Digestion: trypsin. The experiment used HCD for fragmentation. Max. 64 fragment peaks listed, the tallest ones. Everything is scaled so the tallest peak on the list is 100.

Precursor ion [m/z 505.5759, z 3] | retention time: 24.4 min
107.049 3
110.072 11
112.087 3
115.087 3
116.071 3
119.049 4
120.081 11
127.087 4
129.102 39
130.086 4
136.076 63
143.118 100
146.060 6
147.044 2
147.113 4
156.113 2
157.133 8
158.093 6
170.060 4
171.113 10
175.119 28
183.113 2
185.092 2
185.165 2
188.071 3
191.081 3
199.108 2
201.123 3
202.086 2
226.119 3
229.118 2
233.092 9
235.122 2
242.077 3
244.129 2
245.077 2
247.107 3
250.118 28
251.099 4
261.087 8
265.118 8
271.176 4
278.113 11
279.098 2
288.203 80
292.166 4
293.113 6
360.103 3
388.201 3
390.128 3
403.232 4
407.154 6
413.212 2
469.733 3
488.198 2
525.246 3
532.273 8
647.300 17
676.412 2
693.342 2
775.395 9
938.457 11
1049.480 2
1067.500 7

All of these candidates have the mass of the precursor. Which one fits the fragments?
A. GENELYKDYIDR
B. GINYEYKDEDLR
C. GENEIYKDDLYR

B, i.e. GINYEYKDEDLR.

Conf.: 99%
Fragment annotation:
112.09: R-NH3 immonium
136.08: Y immonium
143.12: a2
158.09: y1-NH3
171.11: b2
175.12: y1
201.12: internal DL-CO
229.12: internal DL
244.13: internal KD
245.08: internal DE
250.12: internal NY-CO
265.12: internal YE-CO
271.18: y2-NH3
278.11: internal NY
288.20: y2
292.17: internal YK
293.11: internal YE
360.10: internal DED
388.20: y6^2+
403.23: y3
407.15: internal NYE
469.73: y7^2+
488.20: internal KDED
525.25: y8-H2O^2+
532.27: y4
647.30: y5
775.40: y6
938.46: y7
1049.48: y8-H2O
1067.50: y8